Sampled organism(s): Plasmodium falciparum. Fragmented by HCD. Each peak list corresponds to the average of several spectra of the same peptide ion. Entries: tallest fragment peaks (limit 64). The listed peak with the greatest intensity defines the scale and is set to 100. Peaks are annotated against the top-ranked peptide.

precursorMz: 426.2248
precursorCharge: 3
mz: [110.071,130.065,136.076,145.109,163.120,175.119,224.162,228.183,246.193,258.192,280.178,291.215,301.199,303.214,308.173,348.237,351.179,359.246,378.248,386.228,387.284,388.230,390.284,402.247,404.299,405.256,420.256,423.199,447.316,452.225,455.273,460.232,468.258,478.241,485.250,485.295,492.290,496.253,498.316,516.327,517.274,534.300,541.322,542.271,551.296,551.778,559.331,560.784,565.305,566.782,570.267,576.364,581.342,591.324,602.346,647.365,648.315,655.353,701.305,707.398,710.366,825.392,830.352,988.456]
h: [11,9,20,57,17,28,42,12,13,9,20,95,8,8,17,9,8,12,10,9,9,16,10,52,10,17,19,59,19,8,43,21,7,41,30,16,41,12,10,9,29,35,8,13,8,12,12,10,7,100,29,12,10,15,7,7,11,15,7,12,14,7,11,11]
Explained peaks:
175.12  y1
447.32  y2
224.16  y2++
576.36  y3
707.40  y4
485.25  y6++
308.17  b1
423.20  b2
570.27  b3
701.31  b4
830.35  b5
551.78  b6++
559.33  y3-NH3
280.18  a1
542.27  a3
136.08  immonium Y
145.11  cleaved tag
Matches: {"(+144.10)-YDFMEK(+144.10)R": 0.99}
Formula: C52[13C]6H89N13[15N]2O15S | Calculated monoisotopic mass: 1275.6525 Da | Explained intensity: 32% | Bond coverage: 6 of 6 | Order not fixed by the main ion series: none